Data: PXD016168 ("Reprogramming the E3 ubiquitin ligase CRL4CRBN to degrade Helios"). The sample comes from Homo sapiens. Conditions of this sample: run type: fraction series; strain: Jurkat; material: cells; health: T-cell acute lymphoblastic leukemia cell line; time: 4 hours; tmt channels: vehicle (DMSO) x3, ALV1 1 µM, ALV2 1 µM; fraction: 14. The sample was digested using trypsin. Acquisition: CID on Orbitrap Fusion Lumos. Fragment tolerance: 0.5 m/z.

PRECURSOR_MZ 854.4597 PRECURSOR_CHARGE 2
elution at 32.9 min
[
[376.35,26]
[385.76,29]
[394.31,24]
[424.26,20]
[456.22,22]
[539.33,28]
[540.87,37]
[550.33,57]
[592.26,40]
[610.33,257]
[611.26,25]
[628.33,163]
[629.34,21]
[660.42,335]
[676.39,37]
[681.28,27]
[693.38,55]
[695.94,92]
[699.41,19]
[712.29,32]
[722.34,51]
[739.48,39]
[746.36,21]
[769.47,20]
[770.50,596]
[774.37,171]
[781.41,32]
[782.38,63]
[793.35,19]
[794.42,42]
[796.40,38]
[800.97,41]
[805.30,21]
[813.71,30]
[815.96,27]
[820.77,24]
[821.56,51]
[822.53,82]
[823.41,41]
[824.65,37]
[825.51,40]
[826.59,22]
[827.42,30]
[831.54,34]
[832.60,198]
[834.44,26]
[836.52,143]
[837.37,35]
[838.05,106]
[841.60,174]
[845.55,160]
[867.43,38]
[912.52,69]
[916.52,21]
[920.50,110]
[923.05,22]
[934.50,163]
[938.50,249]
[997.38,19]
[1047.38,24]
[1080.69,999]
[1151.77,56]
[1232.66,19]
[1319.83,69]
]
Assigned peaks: 376.35: y1 +K[TMT6plex]; 770.50: y5; 841.60: y6 +A; 912.52: y7 +A; 1080.69: y9 +PA; 540.87: y9++; 1151.77: y10 +A; 1319.83: y12 +PA; 660.42: y12++; 695.94: y13++ +A; 628.33: b7; 796.40: b9 +PA; 867.43: b10 +A; 938.50: b11 +A; 539.33: b6-H2O; 610.33: b7-H2O; 920.50: b11-H2O; 845.55: parent-H2O++; 611.26: b7-H2O 13C; 629.34: b7 13C
Sequence: SETAPAAPAAAPPAEK[TMT6plex], probability 0.99
Modified residues: a TMT 6/10/11-plex tag on K16
Elemental formula: C72[13C]4H123N18[15N]O25
Calculated mass: 1706.9042 Da
Explained intensity: 63%
Bonds covered: 8 of 15
Order not fixed by the main ion series: S1-T3, P5-A6, P8-A9, P12-E15